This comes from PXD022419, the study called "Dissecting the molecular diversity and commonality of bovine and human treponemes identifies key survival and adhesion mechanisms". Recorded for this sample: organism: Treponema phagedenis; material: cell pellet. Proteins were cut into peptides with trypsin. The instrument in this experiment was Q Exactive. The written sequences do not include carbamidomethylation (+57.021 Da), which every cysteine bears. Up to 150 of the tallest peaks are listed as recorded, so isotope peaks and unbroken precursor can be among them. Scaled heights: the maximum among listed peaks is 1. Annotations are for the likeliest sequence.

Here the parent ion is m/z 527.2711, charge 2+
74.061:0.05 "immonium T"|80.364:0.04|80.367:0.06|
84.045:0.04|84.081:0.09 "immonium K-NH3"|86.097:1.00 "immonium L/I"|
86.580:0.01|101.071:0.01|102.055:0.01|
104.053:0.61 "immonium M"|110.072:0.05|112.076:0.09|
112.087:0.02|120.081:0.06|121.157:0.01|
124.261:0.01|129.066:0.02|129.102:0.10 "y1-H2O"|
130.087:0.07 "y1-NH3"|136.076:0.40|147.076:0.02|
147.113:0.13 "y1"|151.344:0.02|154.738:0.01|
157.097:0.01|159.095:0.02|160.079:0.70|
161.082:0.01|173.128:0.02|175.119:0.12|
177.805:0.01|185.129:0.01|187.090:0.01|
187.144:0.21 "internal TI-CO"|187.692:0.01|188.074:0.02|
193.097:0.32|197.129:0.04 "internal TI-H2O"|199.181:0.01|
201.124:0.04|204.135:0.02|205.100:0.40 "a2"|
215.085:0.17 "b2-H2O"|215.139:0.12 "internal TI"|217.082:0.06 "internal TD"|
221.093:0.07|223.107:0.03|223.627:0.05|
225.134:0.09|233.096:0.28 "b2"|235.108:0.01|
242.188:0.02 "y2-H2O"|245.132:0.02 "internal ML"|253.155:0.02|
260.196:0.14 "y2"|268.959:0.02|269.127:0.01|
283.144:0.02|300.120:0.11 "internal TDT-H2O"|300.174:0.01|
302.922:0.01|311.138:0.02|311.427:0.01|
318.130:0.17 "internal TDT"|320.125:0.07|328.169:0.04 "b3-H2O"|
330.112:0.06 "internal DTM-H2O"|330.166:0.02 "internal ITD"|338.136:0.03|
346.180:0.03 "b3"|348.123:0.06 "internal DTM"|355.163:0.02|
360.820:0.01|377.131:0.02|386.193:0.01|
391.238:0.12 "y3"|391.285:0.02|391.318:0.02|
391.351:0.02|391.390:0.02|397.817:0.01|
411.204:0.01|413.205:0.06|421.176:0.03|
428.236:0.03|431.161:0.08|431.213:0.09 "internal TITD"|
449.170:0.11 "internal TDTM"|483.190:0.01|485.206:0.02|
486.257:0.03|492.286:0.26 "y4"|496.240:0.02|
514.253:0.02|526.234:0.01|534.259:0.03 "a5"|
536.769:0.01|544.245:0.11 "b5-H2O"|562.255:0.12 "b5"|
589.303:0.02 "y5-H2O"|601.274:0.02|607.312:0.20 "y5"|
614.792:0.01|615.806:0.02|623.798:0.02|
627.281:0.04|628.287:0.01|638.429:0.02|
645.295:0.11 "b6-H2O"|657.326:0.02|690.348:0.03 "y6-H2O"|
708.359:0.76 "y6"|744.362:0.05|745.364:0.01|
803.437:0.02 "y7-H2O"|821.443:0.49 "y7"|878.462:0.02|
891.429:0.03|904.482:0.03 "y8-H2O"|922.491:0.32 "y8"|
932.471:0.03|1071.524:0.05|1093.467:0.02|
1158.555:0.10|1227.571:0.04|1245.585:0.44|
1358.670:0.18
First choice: MTITDTMLK
Posterior probability: 99%
PTMs: none
Elemental formula: C44H80N10O15S2
Bonds covered: 8 of 8
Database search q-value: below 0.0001
Neutral mass: 1052.528 Da
Another precursor seems to contribute: GYISSYFVTDRDR, 3+, precursor 526.92. Ions: 175.119 y1, 221.093 b2, 1071.524 y8, 1158.555 y9, 1245.585 y10, 1358.670 y11